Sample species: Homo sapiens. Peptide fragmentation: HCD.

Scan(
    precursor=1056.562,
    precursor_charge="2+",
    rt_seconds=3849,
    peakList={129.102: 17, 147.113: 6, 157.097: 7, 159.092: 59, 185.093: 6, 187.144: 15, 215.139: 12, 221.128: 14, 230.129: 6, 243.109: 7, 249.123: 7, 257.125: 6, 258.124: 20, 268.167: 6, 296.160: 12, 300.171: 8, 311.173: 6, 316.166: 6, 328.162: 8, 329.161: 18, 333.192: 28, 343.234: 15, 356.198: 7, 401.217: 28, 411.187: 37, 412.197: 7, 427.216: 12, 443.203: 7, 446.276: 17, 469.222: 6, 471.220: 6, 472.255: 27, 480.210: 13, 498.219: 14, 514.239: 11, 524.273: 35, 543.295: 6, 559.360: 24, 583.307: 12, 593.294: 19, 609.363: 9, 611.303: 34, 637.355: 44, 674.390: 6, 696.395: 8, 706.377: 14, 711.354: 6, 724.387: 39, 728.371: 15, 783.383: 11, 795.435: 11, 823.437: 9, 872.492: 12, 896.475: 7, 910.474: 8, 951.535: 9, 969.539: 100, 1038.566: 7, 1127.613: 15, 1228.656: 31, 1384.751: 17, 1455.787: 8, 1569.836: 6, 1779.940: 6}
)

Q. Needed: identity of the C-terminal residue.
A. Lysine (K).

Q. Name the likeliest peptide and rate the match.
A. TIWAANAGVTASPPTDLIWK (0.99)

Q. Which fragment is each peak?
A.
y1: 147.113
y2: 333.192
y3: 446.276
y4: 559.360
y5: 674.390
y7: 872.492
y8: 969.539
y10: 1127.613
y11: 1228.656
y13: 1384.751
y14: 1455.787
y15: 1569.836
b2: 215.139
b3: 401.217
b4: 472.255
b5: 543.295
b7: 728.371
b18: 1779.940
y1-H2O: 129.102
y2-NH3: 316.166
y8-H2O: 951.535
y9-H2O: 1038.566
b7-NH3: 711.354
a2: 187.144
int. GV: 157.097
int. SP: 185.093
int. WA-CO: 230.129
int. NAG: 243.109
int. AAN: 257.125
int. WA: 258.124
int. PPT: 296.160
int. IW: 300.171
int. AANA: 328.162
int. WAA: 329.161
int. PPTD: 411.187
int. PTDL: 427.216
int. WAAN: 443.203
int. PPTDL: 524.273
int. PPTDLI: 637.355
imm. W: 159.092

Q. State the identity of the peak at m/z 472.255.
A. m/z 472.255, ion b4, the first 4 residues (TIWA), charge 1+.

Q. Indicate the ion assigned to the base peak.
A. You are looking at y8 at m/z 969.539, which corresponds to the last 8 residues (PPTDLIWK), charge 1+.

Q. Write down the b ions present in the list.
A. b2, b3, b4, b5, b7 and b18.